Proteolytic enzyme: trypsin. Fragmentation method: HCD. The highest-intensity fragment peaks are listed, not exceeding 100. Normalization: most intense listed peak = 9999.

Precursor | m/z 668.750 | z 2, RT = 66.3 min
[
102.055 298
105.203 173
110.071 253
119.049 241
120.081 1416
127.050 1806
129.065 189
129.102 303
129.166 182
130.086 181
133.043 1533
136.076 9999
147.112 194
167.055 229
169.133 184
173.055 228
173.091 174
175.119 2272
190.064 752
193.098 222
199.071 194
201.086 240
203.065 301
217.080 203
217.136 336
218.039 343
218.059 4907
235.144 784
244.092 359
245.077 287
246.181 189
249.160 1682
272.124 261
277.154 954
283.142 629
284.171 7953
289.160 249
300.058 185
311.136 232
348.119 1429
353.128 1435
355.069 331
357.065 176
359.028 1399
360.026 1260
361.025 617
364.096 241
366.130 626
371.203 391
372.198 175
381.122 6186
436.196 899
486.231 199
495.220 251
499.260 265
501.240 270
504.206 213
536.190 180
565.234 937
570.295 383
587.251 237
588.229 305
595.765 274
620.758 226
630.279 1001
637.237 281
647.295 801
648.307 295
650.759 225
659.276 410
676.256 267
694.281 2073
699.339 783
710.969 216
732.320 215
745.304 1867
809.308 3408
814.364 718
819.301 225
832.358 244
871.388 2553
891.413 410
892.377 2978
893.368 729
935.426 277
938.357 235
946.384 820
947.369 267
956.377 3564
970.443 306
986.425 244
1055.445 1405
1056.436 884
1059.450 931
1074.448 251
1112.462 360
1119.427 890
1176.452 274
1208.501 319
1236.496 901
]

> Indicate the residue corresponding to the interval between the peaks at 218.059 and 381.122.
A gap of 163.063 fits tyrosine (Y), residue mass 163.063.

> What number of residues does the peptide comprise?
10 residues.

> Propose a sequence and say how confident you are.
C[+57.0215]GYFDEEM[+15.9949]NR [99%]

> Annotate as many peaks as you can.
mz,ion
102.055,Imm-E
120.081,Imm-F
133.043,a1
136.076,Imm-Y
175.119,y1
190.064,a2
217.080,internal-DE-CO
218.059,b2
245.077,internal-DE
283.142,internal-YF-CO
289.160,y2
311.136,internal-YF
353.128,a3
372.198,y3-CH4SO
381.122,b3
436.196,y3
501.240,y4-CH4SO
565.234,y4
630.279,y5-CH4SO
694.281,y5
745.304,y6-CH4SO
809.308,y6
892.377,y7-CH4SO
938.357,y7-H2O
956.377,y7
1055.445,y8-CH4SO
1112.462,y9-CH4SO
1176.452,y9

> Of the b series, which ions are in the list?
b2 and b3.